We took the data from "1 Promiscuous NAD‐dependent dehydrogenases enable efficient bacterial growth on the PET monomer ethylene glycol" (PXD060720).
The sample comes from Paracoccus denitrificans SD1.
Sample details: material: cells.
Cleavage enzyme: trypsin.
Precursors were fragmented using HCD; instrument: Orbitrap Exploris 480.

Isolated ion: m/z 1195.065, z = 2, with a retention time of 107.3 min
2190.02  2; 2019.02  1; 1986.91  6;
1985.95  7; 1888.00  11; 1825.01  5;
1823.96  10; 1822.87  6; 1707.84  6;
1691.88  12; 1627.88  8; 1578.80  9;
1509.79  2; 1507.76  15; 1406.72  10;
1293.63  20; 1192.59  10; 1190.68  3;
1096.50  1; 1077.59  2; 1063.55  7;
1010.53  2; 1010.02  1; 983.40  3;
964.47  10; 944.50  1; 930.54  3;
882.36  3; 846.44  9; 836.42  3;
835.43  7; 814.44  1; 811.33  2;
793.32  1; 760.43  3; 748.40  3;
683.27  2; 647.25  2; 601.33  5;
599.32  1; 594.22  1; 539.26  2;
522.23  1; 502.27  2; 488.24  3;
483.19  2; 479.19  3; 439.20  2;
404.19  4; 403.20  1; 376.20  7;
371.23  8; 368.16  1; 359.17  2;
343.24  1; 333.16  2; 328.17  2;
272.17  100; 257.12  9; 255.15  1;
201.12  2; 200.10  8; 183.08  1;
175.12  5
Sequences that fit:
1) AQGFYDEATLTEVESFLTDPR | almost certain
Share of listed intensity explained: 69%
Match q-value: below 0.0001
Source protein: Orotate phosphoribosyltransferase (pyrE, A1BAI8)
Residues: 196-216
Protein's organism: Paracoccus denitrificans
Neutral mass: 2388.115 Da
Residues whose order the peaks leave open: A1-Q2, T18-D19
Matched peaks: [(175.12, "y1"), (183.08, "b2-NH3"), (200.10, "b2"), (255.15, "y2-NH3"), (257.12, "b3"), (272.17, "y2"), (333.16, "int. QGF"), (368.16, "int. GFY"), (376.20, "a4"), (404.19, "b4"), (483.19, "int. GFYD"), (488.24, "y4"), (601.33, "y5"), (748.40, "y6"), (793.32, "b7-H2O"), (811.33, "b7"), (835.43, "y7"), (882.36, "b8"), (964.47, "y8"), (983.40, "b9"), (1063.55, "y9"), (1096.50, "b10"), (1192.59, "y10"), (1293.63, "y11"), (1406.72, "y12"), (1507.76, "y13"), (1578.80, "y14"), (1707.84, "y15"), (1822.87, "y16"), (1985.95, "y17"), (2190.02, "y19")]